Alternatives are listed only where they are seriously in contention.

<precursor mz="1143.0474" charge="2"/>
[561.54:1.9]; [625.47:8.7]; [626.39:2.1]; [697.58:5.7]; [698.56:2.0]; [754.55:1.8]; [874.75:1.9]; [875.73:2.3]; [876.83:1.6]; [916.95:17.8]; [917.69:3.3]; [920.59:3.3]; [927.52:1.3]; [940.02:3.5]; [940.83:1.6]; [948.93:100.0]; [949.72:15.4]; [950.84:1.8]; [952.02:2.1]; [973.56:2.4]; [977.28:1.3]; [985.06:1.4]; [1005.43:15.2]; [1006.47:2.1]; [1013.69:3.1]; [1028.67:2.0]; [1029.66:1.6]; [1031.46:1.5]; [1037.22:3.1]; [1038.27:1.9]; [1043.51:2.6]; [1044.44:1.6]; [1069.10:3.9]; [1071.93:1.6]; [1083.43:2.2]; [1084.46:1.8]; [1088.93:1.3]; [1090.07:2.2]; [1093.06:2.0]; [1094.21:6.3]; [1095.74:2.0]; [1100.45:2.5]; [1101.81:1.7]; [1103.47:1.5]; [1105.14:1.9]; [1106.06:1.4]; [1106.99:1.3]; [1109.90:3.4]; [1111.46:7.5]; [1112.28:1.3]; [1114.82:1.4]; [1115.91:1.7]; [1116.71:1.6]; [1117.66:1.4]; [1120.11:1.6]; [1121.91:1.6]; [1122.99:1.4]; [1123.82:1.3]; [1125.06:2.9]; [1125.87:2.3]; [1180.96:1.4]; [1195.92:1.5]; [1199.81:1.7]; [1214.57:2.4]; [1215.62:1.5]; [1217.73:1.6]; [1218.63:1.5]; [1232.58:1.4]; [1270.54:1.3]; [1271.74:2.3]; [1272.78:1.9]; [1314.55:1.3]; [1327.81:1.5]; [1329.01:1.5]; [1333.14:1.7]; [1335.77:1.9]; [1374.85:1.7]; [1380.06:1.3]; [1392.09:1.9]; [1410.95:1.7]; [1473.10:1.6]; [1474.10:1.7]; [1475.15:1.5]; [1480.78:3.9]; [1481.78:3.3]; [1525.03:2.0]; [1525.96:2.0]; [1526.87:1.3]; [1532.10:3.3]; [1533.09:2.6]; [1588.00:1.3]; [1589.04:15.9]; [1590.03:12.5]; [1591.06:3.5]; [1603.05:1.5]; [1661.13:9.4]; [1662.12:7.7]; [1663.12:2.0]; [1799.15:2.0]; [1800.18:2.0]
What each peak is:
625.47: y5
1589.04: y13
1799.15: y15 +PL
948.93: y16^2 +P
1005.43: y17^2 +L
697.58: b6
1532.10: b13
1661.13: b14 +E
920.59: y8-H2O
626.39: y5+i
698.56: b6+i
1533.09: b13+i
1590.03: y13+i
1662.12: b14+i
1800.18: y15+i
Assignment: FELPPLPYEM[Oxidation]NALEPFM[Oxidation]SK
Reliability: fairly high, 90%
Mods: oxidation on M10 and oxidation on M17 | Calculated mass: 2284.0796 Da | Precursor mass error: +0.3 ppm | Share of listed intensity explained: 49% | Bonds covered: 6 of 18 | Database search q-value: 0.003 | Observed mass: 2284.080 Da | Residues whose order the peaks leave open: F1-E2, P5-L6, P7-L13, P15-K19

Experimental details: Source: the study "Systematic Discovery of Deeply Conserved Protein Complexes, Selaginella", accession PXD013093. The sample was prepared from Selaginella moellendorffii. Experimental condition: run type: fraction series; material: green tissue; extract: native protein extract, size exclusion chromatography; fraction: SEC fraction 26. Protease: trypsin. The mass spectrometer was Orbitrap Fusion Lumos. Low-resolution MS/MS; allow 0.5 m/z on fragment masses.